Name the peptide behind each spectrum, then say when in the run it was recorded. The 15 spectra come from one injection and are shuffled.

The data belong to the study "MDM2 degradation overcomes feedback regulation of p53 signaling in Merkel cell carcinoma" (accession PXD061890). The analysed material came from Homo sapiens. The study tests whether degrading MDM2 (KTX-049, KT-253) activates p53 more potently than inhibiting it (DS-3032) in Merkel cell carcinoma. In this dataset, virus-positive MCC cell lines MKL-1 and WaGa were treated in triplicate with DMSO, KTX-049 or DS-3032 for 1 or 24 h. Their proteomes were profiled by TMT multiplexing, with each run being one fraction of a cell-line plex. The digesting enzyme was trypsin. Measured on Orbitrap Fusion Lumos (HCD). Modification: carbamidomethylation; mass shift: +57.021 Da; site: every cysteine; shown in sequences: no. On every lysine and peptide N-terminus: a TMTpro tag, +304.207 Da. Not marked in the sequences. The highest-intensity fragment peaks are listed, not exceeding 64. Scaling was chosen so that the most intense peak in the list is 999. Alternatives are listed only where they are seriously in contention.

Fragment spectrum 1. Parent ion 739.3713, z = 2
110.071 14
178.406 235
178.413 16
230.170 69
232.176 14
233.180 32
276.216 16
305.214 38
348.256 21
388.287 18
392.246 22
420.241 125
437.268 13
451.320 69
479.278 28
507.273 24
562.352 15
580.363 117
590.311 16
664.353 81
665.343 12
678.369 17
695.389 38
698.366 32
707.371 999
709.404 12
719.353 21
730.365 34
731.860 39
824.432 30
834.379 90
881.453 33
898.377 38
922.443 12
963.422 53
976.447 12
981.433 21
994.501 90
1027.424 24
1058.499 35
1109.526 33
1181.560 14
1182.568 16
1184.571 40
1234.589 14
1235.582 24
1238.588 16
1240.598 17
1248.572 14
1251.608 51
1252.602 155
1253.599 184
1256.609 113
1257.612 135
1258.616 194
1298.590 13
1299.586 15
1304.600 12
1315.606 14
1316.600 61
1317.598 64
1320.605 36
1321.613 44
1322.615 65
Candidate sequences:
1) DSM(ox)EDEK	99%
Fragment matches: 451.320 y(1); 580.363 y(2); 695.389 y(3); 824.432 y(4); 1058.499 y(6); 420.241 b(1); 507.273 b(2); 898.377 b(5); 1027.424 b(6); 562.352 y(2)-18; 678.369 y(3)-17; 994.501 y(6)-64; 590.311 b(3)-64; 719.353 b(4)-64; 834.379 b(5)-64; 963.422 b(6)-64; 392.246 a(1); 479.278 a(2); 707.371 parent-64^2; 730.365 parent-18^2; 305.214 tag ion
RT: 6.9 min

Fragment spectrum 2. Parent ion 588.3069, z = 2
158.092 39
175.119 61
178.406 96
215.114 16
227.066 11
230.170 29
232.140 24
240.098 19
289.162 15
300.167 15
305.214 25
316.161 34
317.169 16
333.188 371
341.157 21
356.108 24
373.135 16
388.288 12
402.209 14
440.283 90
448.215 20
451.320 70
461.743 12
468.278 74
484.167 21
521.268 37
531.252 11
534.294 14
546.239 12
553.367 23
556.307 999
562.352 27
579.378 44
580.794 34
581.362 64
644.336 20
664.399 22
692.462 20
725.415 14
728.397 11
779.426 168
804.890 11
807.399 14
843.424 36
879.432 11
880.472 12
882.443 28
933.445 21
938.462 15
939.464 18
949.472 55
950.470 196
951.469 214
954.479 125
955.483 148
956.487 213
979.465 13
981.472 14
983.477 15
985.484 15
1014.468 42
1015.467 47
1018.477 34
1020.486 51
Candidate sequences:
1) YLM(ox)DTGR	99%
Fragment matches: 175.119 y(1); 232.140 y(2); 333.188 y(3); 448.215 y(4); 468.278 b(1); 581.362 b(2); 728.397 b(3); 843.424 b(4); 158.092 y(1)-17; 215.114 y(2)-17; 316.161 y(3)-17; 531.252 y(5)-64; 644.336 y(6)-64; 664.399 b(3)-64; 779.426 b(4)-64; 880.472 b(5)-64; 983.477 b(6)-18; 440.283 a(1); 553.367 a(2); 556.307 parent-64^2; 305.214 tag ion
RT: 9.5 min

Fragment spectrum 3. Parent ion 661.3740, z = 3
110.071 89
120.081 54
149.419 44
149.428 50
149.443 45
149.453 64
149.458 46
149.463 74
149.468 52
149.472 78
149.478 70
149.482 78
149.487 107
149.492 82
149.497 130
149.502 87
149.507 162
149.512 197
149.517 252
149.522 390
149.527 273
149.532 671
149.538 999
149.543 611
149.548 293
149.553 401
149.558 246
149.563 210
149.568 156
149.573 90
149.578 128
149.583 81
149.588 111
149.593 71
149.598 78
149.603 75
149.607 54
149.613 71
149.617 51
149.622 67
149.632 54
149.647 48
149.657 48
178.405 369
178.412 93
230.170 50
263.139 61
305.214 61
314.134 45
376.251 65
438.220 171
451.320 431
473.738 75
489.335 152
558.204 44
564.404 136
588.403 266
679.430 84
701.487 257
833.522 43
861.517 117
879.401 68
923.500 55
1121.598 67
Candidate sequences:
1) AIVICPTDEDLK	99%
Fragment matches: 451.320 y(1); 564.404 y(2); 679.430 y(3); 923.500 y(5); 1121.598 y(7); 376.251 b(1); 489.335 b(2); 588.403 b(3); 701.487 b(4); 861.517 b(5); 833.522 a(5); 305.214 tag ion
RT: 49.0 min

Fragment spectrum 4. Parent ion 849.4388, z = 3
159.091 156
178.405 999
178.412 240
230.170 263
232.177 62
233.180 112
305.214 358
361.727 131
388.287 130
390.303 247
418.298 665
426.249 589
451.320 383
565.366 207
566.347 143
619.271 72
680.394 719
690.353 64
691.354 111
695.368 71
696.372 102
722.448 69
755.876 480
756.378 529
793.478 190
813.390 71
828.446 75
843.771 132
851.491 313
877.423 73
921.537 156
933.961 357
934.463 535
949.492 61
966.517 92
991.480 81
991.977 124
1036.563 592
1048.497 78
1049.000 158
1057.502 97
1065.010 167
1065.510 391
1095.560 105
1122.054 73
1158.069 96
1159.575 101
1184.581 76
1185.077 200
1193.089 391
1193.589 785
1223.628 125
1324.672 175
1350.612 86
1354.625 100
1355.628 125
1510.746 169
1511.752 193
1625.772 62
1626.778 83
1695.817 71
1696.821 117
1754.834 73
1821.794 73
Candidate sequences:
1) IFDLQDWTQEDERDK	99%
Fragment matches: 451.320 y(1); 566.347 y(2); 722.448 y(3); 361.727 y(3)^2; 851.491 y(4); 426.249 y(4)^2; 966.517 y(5); 1095.560 y(6); 1223.628 y(7); 1324.672 y(8); 1510.746 y(9); 755.876 y(9)^2; 1625.772 y(10); 813.390 y(10)^2; 877.423 y(11)^2; 933.961 y(12)^2; 991.480 y(13)^2; 1065.010 y(14)^2; 418.298 b(1); 565.366 b(2); 680.394 b(3); 793.478 b(4); 921.537 b(5); 1036.563 b(6); 1695.817 b(11); 1048.497 b(14)^2; 949.492 y(5)-17; 390.303 a(1); 843.771 parent-17^3; 159.091 immonium W; 305.214 tag ion; 756.378 y(9)^2 M+1; 934.463 y(12)^2 M+1; 991.977 y(13)^2 M+1; 1049.000 b(14)^2 M+1; 1065.510 y(14)^2 M+1; 1511.752 y(9) M+1; 1626.778 y(10) M+1; 1696.821 b(11) M+1
RT: 64.2 min

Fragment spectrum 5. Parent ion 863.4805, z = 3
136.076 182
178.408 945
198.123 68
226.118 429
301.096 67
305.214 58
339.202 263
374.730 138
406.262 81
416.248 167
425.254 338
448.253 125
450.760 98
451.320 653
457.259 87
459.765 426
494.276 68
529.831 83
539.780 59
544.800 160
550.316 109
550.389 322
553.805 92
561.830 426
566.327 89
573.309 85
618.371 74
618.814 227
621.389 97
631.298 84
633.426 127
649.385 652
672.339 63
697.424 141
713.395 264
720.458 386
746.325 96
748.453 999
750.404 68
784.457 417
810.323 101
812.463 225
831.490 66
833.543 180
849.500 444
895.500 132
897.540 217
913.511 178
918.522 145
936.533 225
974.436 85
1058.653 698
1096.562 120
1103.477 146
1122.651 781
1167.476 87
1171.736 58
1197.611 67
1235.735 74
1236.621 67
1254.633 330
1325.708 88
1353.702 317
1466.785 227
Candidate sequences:
1) TSGVVTSCTGVLPQLSM(ox)VK	99%
Fragment matches: 451.320 y(1); 550.389 y(2); 697.424 y(3); 784.457 y(4); 897.540 y(5); 1122.651 y(7); 561.830 y(7)^2; 1235.735 y(8); 618.371 y(8)^2; 406.262 b(1); 550.316 b(3); 649.385 b(4); 748.453 b(5); 849.500 b(6); 936.533 b(7); 1096.562 b(8); 1197.611 b(9); 1254.633 b(10); 1353.702 b(11); 1466.785 b(12); 633.426 y(3)-64; 833.543 y(5)-64; 1058.653 y(7)-64; 529.831 y(7)-64^2; 1171.736 y(8)-64; 831.490 b(6)-18; 918.522 b(7)-18; 1236.621 b(10)-18; 621.389 a(4); 720.458 a(5); 1325.708 a(11); 198.123 PQ-28 internal; 226.118 PQ internal; 339.202 LPQ internal; 672.339 PQLSM(ox)V internal; 305.214 tag ion
RT: 57.3 min

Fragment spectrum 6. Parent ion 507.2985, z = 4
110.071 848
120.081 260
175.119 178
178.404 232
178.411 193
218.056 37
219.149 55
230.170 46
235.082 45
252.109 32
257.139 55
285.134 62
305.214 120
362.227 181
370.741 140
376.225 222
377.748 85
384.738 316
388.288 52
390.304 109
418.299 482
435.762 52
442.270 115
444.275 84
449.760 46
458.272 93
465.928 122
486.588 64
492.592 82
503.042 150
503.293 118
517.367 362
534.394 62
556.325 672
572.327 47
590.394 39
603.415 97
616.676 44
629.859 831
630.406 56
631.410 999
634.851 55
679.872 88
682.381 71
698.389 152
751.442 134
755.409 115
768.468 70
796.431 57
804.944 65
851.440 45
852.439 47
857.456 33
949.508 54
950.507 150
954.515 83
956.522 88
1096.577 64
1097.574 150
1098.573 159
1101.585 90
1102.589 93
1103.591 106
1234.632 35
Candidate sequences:
1) LVNHFVEEFKR	99%
Fragment matches: 175.119 y(1); 377.748 y(3)^2; 442.270 y(4)^2; 556.325 y(6)^2; 629.859 y(7)^2; 698.389 y(8)^2; 465.928 y(8)^3; 755.409 y(9)^2; 804.944 y(10)^2; 418.299 b(1); 517.367 b(2); 631.410 b(3); 768.468 b(4); 384.738 b(4)^2; 458.272 b(5)^2; 572.327 b(7)^2; 590.394 y(2)-17; 796.431 y(10)-17^2; 751.442 b(4)-17; 376.225 b(4)-17^2; 449.760 b(5)-17^2; 390.304 a(1); 603.415 a(3); 503.042 parent-17^4; 252.109 NH internal; 257.139 HF-28 internal; 285.134 HF internal; 110.071 immonium H; 120.081 immonium F; 305.214 tag ion; 503.293 parent-17^4 M+1
RT: 51.2 min

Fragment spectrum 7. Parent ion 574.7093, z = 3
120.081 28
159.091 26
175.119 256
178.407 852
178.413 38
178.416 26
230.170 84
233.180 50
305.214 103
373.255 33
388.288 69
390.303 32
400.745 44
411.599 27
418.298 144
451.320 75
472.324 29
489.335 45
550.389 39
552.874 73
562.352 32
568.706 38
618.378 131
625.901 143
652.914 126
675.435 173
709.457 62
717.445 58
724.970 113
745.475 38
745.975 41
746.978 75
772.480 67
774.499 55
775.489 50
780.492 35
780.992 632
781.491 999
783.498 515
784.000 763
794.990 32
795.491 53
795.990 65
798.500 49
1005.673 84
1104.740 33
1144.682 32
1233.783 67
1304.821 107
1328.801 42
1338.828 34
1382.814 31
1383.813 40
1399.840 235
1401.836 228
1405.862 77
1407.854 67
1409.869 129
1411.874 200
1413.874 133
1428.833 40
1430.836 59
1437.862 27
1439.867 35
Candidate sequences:
1) LAEVTKVVVR	99%
Fragment matches: 175.119 y(1); 373.255 y(3); 472.324 y(4); 1005.673 y(6); 1104.740 y(7); 552.874 y(7)^2; 1233.783 y(8); 1304.821 y(9); 652.914 y(9)^2; 418.298 b(1); 489.335 b(2); 618.378 b(3); 717.445 b(4); 625.901 b(6)^2; 675.435 b(7)^2; 724.970 b(8)^2; 774.499 b(9)^2; 390.303 a(1); 568.706 parent-18^3; 305.214 tag ion
RT: 42.5 min

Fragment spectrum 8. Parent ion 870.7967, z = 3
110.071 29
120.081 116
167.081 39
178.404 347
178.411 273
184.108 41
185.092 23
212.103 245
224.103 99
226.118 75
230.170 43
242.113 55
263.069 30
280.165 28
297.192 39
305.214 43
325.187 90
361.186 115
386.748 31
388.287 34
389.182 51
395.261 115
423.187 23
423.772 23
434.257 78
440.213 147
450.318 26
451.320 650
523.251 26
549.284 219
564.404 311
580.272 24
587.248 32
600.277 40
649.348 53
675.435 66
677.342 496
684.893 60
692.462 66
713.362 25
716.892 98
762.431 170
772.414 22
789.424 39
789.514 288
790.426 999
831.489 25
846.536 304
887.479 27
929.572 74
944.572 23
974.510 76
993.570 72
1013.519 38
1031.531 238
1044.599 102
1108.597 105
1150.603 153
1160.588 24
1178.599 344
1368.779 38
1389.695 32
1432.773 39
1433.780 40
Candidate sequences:
1) EDQLPSGFPNIDM(ox)GPQLK	99%
Fragment matches: 451.320 y(1); 564.404 y(2); 692.462 y(3); 789.514 y(4); 395.261 y(4)^2; 846.536 y(5); 423.772 y(5)^2; 993.570 y(6); 1108.597 y(7); 1432.773 y(10); 716.892 y(10)^2; 434.257 b(1); 549.284 b(2); 677.342 b(3); 790.426 b(4); 887.479 b(5); 974.510 b(6); 1031.531 b(7); 1178.599 b(8); 1389.695 b(10); 675.435 y(3)-17; 386.748 y(4)-17^2; 929.572 y(6)-64; 1044.599 y(7)-64; 1368.779 y(10)-64; 684.893 y(10)-64^2; 772.414 b(4)-18; 1013.519 b(7)-18; 1160.588 b(8)-18; 649.348 a(3); 762.431 a(4); 1150.603 a(8); 167.081 PS-18 internal; 184.108 PN-28 internal; 185.092 PS internal; 212.103 PN internal; 224.103 PSG-18 internal; 226.118 PQ internal; 242.113 PSG internal; 263.069 DM(ox) internal; 325.187 PNI internal; 389.182 PSGF internal; 440.213 PNID internal; 587.248 PNIDM(ox) internal; 600.277 PSGFPN internal; 120.081 immonium F; 305.214 tag ion; 1433.780 y(10) M+1
RT: 59.8 min

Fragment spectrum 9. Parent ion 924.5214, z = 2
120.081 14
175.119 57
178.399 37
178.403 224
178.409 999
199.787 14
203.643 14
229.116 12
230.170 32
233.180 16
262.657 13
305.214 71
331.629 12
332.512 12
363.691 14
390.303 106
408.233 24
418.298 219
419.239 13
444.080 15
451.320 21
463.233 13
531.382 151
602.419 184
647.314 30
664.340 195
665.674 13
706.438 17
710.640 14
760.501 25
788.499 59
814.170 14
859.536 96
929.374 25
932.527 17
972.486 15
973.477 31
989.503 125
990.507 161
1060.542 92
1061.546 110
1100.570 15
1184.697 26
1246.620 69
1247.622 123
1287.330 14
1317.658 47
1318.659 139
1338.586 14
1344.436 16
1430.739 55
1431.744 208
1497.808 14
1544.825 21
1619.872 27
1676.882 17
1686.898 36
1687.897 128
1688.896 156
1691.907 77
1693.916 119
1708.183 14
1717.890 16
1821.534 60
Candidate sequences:
1) ILAWAPVEPSFSAR	99%
Fragment matches: 175.119 y(1); 664.340 y(6); 989.503 y(9); 1060.542 y(10); 1246.620 y(11); 1317.658 y(12); 1430.739 y(13); 418.298 b(1); 531.382 b(2); 602.419 b(3); 788.499 b(4); 859.536 b(5); 1184.697 b(8); 463.233 y(4)-17; 647.314 y(6)-17; 972.486 y(9)-17; 390.303 a(1); 760.501 a(4); 120.081 immonium F; 305.214 tag ion; 1061.546 y(10) M+1
RT: 78.8 min

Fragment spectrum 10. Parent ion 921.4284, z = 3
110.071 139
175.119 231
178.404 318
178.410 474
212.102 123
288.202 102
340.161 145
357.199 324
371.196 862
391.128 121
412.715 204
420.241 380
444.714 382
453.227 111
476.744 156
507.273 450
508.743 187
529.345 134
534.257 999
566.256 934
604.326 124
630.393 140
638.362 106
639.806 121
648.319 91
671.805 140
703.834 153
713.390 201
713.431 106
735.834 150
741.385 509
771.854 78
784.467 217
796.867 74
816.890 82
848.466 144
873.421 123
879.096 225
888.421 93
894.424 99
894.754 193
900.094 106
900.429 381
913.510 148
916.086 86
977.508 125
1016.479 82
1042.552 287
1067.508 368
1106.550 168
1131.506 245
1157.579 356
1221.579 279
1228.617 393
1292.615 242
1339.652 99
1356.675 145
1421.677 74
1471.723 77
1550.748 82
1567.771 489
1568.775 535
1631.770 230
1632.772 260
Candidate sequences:
1) DSPHM(ox)QDPNQADEEAM(ox)TQIIR	99%
Fragment matches: 175.119 y(1); 288.202 y(2); 529.345 y(4); 630.393 y(5); 848.466 y(7); 977.508 y(8); 1106.550 y(9); 1221.579 y(10); 1292.615 y(11); 1631.770 y(14); 420.241 b(1); 507.273 b(2); 604.326 b(3); 741.385 b(4); 371.196 b(4)^2; 888.421 b(5); 444.714 b(5)^2; 1016.479 b(6); 508.743 b(6)^2; 1131.506 b(7); 566.256 b(7)^2; 671.805 b(9)^2; 735.834 b(10)^2; 713.431 y(6)-64; 784.467 y(7)-64; 913.510 y(8)-64; 1042.552 y(9)-64; 1157.579 y(10)-64; 1228.617 y(11)-64; 1356.675 y(12)-64; 1567.771 y(14)-64; 1067.508 b(7)-64; 713.390 a(4); 900.094 parent-64^3; 212.102 PN internal; 340.161 PNQ internal; 391.128 M(ox)QD internal; 110.071 immonium H; 1568.775 y(14)-64 M+1; 1632.772 y(14) M+1
RT: 10.3 min

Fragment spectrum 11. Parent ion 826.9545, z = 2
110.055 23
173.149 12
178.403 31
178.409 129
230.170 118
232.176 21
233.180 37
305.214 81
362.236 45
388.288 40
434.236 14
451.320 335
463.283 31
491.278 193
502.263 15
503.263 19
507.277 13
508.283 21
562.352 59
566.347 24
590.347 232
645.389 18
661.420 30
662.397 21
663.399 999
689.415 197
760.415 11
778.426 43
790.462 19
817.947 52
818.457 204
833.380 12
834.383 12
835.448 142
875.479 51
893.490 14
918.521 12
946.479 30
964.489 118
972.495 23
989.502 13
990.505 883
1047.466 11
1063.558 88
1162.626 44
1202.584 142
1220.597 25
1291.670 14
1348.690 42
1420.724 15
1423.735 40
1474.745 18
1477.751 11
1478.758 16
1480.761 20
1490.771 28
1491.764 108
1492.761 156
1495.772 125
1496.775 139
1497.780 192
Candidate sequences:
1) GEVVEGDPDK	99%
Fragment matches: 451.320 y(1); 566.347 y(2); 663.399 y(3); 778.426 y(4); 835.448 y(5); 964.489 y(6); 1063.558 y(7); 1162.626 y(8); 1291.670 y(9); 362.236 b(1); 491.278 b(2); 590.347 b(3); 689.415 b(4); 818.457 b(5); 875.479 b(6); 990.505 b(7); 1202.584 b(9); 645.389 y(3)-18; 760.415 y(4)-18; 946.479 y(6)-18; 972.495 b(7)-18; 463.283 a(2); 562.352 a(3); 661.420 a(4); 790.462 a(5); 817.947 parent-18^2; 305.214 tag ion
RT: 11.1 min

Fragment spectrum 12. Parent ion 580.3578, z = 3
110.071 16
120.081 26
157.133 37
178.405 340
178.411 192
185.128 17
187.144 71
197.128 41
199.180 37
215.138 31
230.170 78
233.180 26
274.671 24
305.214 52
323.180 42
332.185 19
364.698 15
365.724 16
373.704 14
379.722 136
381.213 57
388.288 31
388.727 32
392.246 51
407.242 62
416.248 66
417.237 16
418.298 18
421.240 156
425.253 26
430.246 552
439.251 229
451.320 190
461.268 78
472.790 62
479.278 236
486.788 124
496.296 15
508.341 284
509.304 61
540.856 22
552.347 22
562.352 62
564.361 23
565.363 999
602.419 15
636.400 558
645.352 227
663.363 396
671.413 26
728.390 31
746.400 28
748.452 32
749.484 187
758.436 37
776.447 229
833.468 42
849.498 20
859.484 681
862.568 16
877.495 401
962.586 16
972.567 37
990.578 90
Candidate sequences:
1) SSPSLTILAGGK	99%
Fragment matches: 451.320 y(1); 508.341 y(2); 565.363 y(3); 636.400 y(4); 749.484 y(5); 862.568 y(6); 392.246 b(1); 479.278 b(2); 663.363 b(4); 776.447 b(5); 877.495 b(6); 990.578 b(7); 274.671 y(3)-17^2; 461.268 b(2)-18; 645.352 b(4)-18; 758.436 b(5)-18; 859.484 b(6)-18; 972.567 b(7)-18; 748.452 a(5); 849.498 a(6); 962.586 a(7); 157.133 LA-28 internal; 185.128 LA internal; 187.144 LT-28 internal; 197.128 LT-18 internal; 215.138 LT internal; 305.214 tag ion
RT: 46.6 min

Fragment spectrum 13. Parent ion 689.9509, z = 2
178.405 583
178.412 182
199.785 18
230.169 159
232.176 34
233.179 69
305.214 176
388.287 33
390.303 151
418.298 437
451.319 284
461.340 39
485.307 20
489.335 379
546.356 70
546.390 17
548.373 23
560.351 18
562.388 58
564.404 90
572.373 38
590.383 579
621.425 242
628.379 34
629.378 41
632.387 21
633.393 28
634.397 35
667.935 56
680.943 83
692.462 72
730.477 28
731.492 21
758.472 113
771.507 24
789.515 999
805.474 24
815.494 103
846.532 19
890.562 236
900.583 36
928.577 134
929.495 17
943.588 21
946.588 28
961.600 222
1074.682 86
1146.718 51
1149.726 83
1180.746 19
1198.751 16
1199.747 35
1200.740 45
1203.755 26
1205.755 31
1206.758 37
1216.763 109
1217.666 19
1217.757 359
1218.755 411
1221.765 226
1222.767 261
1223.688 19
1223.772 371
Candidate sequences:
1) LATPAGLK	99%
Fragment matches: 451.319 y(1); 564.404 y(2); 621.425 y(3); 692.462 y(4); 789.515 y(5); 890.562 y(6); 961.600 y(7); 418.298 b(1); 489.335 b(2); 590.383 b(3); 758.472 b(5); 815.494 b(6); 928.577 b(7); 546.390 y(2)-18; 943.588 y(7)-18; 572.373 b(3)-18; 390.303 a(1); 461.340 a(2); 562.388 a(3); 730.477 a(5); 900.583 a(7); 680.943 parent-18^2; 305.214 tag ion
RT: 32.1 min

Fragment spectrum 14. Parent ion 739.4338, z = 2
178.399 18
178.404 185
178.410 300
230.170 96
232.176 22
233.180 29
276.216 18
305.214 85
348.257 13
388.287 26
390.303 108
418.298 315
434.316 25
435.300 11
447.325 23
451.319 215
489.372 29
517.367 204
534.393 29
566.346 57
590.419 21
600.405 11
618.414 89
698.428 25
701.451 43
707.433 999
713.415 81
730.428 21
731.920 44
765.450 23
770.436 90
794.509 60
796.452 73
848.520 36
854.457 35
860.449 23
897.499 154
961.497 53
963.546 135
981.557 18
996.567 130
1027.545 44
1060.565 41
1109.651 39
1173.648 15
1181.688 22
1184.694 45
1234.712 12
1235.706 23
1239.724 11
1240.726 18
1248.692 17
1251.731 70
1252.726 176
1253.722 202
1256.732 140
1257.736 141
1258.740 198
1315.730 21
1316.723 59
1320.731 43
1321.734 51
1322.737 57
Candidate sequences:
1) LVTM(ox)FDK	99%
Fragment matches: 451.319 y(1); 566.346 y(2); 713.415 y(3); 860.449 y(4); 961.497 y(5); 1060.565 y(6); 418.298 b(1); 517.367 b(2); 618.414 b(3); 765.450 b(4); 1027.545 b(6); 796.452 y(4)-64; 897.499 y(5)-64; 996.567 y(6)-64; 600.405 b(3)-18; 701.451 b(4)-64; 848.520 b(5)-64; 963.546 b(6)-64; 390.303 a(1); 489.372 a(2); 590.419 a(3); 707.433 parent-64^2; 730.428 parent-18^2; 305.214 tag ion
RT: 37.9 min

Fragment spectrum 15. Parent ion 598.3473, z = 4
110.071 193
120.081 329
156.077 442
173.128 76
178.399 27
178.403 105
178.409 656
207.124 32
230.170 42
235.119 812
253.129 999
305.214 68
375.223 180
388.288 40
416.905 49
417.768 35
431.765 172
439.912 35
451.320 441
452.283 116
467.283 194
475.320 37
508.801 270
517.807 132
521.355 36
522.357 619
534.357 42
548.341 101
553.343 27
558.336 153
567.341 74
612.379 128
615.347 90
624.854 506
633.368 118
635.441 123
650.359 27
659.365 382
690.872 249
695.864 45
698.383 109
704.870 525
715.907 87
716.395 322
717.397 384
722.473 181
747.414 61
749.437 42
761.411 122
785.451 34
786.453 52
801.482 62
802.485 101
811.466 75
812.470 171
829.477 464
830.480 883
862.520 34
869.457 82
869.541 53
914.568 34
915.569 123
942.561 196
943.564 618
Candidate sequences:
1) AVHHLATVDCIFSLAK	90%
Fragment matches: 451.320 y(1); 522.357 y(2); 635.441 y(3); 722.473 y(4); 869.541 y(5); 475.320 b(2); 612.379 b(3); 749.437 b(4); 375.223 b(4)^2; 862.520 b(5); 431.765 b(5)^2; 467.283 b(6)^2; 517.807 b(7)^2; 567.341 b(8)^2; 624.854 b(9)^2; 416.905 b(9)^3; 704.870 b(10)^2; 761.411 b(11)^2; 508.801 b(7)-18^2; 558.336 b(8)-18^2; 695.864 b(10)-18^2; 869.457 b(13)-18^2; 110.071 immonium H; 120.081 immonium F; 305.214 tag ion
RT: 58.1 min